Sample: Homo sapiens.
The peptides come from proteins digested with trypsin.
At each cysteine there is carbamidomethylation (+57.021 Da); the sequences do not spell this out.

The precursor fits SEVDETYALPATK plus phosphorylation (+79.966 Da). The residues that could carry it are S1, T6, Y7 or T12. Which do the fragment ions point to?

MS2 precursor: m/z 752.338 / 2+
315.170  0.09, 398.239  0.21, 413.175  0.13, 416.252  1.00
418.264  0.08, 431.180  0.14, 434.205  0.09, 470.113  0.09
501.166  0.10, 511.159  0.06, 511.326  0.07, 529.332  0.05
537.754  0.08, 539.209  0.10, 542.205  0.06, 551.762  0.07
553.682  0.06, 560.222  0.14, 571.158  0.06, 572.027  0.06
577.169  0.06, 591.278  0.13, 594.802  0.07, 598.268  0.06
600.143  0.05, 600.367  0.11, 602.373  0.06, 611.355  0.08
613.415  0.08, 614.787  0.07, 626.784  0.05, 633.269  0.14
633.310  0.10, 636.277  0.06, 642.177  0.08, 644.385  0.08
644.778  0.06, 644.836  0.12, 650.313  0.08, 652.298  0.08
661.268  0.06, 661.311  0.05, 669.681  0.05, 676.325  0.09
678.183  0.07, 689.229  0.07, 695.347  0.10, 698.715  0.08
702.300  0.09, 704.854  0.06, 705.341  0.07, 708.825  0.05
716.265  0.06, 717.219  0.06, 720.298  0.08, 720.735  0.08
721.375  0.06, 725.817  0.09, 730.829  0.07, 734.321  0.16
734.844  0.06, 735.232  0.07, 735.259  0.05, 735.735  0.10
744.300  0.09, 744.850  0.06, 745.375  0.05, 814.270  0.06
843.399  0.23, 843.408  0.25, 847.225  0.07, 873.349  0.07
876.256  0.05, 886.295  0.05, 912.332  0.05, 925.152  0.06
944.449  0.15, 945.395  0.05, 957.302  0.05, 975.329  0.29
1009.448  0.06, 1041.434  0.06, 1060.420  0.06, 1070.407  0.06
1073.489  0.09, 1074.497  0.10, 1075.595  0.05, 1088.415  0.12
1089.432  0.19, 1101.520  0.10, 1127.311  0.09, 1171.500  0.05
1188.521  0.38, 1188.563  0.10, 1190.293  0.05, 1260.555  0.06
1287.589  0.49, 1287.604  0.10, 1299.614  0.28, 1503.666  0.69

The modification lies on Y7, hence SEVDETY[Phospho]ALPATK. The evidence from b6 at 661.268 and y7 at 843.399 fits Y7 and not T6. Y7 fits y4 at 416.252, b8 at 975.329 and b9 at 1088.415; the alternative, T12, fails to. y7 at 843.399, y10 at 1188.521 and y11 at 1287.589 can be matched with the modification on Y7, but not with it on S1.

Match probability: 0.99
Matched peaks: 416.252 (y4) | 1503.666 (precursor) | 1287.589 (y11) | 1188.521 (y10) | 975.329 (b8) | 843.399 (y7) | 398.239 (y4-H2O) | 944.449 (y8) | 633.269 (a6) | 431.180 (b4) | 560.222 (b5) | 413.175 (b4-H2O) | 1088.415 (b9) | 600.367 (y6) | 1074.497 (y9 M+1) | 1073.489 (y9) | 511.326 (y5-H2O) | 542.205 (b5-H2O) | 1060.420 (a9) | 1070.407 (b9-H2O) | 661.268 (b6) | 529.332 (y5) | 886.295 (b7-H2O) | 1171.500 (y10-NH3) | 708.825 (y12 2+)